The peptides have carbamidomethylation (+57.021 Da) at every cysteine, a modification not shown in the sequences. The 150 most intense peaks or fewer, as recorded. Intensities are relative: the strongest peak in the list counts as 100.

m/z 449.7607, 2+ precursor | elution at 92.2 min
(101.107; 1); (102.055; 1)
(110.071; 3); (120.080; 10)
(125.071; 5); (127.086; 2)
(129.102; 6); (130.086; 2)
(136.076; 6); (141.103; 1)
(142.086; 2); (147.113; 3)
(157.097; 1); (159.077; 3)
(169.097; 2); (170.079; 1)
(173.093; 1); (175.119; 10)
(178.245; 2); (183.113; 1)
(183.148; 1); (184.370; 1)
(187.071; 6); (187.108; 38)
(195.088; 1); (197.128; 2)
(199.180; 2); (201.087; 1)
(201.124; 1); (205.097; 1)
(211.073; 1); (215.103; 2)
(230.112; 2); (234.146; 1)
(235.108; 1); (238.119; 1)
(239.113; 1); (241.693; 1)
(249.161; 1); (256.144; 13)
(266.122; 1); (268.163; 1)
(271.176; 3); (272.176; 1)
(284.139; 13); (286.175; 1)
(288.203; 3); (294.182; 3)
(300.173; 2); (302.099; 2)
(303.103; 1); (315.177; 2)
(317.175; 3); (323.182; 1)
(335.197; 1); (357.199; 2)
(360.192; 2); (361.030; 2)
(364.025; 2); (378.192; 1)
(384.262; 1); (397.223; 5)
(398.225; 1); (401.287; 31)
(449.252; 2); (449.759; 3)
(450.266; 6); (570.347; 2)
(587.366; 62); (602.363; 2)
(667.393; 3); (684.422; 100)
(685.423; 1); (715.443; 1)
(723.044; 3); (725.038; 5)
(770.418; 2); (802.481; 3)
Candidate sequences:
- DVPWILR | 98%
Precursor mass error: -0.4 ppm; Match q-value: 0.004
Peak annotations:
y5	684.422
y4	587.366
a2	187.108
y3	401.287
int PW	284.139
int PW-CO	256.144
y1	175.119
int PWI	397.223
precursor 2+	449.759
y2	288.203
y2-NH3	271.176
y5-NH3	667.393
b2	215.103
int VP	197.128
int WI	300.173
int WI-CO	272.176
y3-NH3	384.262
y5 isotope	685.423
int PWI isotope	398.225

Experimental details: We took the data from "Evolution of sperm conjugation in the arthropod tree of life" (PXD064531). Sample details: organism: Cuerna striata; material: spermatostyles (pooled from several males); extract: SDS-PAGE gel slice, in-gel tryptic digest; fraction: gel slice 4. Digest: trypsin. Measured on Orbitrap Fusion Lumos.